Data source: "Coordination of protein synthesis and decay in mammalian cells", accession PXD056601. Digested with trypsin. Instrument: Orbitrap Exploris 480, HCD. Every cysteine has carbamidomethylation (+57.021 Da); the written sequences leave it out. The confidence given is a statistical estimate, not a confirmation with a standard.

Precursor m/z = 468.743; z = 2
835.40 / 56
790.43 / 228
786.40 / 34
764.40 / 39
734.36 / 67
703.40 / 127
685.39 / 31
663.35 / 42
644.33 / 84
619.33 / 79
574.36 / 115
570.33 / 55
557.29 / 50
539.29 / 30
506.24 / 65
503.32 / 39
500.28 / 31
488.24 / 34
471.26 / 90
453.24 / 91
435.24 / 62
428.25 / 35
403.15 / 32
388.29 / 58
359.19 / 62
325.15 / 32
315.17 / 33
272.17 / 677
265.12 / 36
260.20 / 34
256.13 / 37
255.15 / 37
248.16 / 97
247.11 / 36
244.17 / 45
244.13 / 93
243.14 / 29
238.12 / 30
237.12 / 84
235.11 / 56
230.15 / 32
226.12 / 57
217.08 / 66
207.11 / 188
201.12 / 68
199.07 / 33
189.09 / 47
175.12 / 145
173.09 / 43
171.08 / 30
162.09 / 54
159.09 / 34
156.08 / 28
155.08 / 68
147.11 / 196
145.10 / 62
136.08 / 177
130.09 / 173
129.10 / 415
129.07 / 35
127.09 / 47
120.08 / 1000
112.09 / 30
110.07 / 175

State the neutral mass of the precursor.
Take the m/z, subtract 1.00728, multiply what remains by 2, and you get 935.471 Da.

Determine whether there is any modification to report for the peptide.
No, there is none to report.

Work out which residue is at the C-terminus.
Residue: arginine (R).

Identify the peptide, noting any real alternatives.
ATTYIDPR
Certainty: near certain
Not ruled out: -

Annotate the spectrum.
112.09 imm R-NH3
136.08 imm Y
145.10 a2
155.08 b2-H2O
173.09 b2
175.12 y1
255.15 y2-NH3
256.13 b3-H2O
272.17 y2
500.28 y4
663.35 y5
764.40 y6
Probable co-eluting peptide: KGPSTVTDLEETK (3+), giving y1 147.11, y2 248.16, b5 471.26, y4 506.24, b6 570.33, y5 619.33, y6 734.36, b8 786.40, y7 835.40